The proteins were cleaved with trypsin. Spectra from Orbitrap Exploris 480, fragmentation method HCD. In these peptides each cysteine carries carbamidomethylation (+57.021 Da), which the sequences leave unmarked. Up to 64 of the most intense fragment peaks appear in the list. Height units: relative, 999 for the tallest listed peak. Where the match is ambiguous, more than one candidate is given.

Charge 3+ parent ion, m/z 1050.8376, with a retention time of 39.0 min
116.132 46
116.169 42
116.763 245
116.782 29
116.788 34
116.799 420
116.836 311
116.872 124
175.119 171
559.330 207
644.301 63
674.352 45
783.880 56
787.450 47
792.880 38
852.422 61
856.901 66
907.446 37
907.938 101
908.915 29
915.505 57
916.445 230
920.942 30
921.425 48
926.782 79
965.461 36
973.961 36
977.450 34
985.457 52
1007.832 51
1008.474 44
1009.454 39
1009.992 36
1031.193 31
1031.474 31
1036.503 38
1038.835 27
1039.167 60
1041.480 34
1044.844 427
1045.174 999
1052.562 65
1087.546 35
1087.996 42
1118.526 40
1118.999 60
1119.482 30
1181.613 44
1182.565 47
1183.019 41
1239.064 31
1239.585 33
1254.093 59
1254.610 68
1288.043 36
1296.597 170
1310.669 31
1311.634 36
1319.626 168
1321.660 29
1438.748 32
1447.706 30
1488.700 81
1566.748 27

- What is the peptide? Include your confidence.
  EKDRDFSVGVADQHQQEEHQLDQQKR (confidence 99%)

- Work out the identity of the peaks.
  175.119 y1, 559.330 y4, 644.301 b5, 674.352 y5, 783.880 y12^2+, 787.450 y6, 792.880 b14^2+, 852.422 y13^2+, 856.901 b15^2+, 907.446 y14-18^2+, 907.938 y14-17^2+, 915.505 y7, 916.445 y14^2+, 920.942 b16^2+, 926.782 y23^3+, 965.461 y15-17^2+, 973.961 y15^2+, 977.450 b8, 985.457 b17^2+, 1007.832 y25^3+, 1041.480 b18-17^2+, 1044.844 p-18^3+, 1045.174 p-17^3+, 1052.562 y8, 1118.526 b19^2+, 1181.613 y9, 1239.064 b21^2+, 1254.093 y21^2+, 1296.597 b22^2+, 1310.669 y10, 1311.634 y22^2+, 1319.626 b12, 1447.706 b13, 1488.700 b25^2+, 1566.748 y12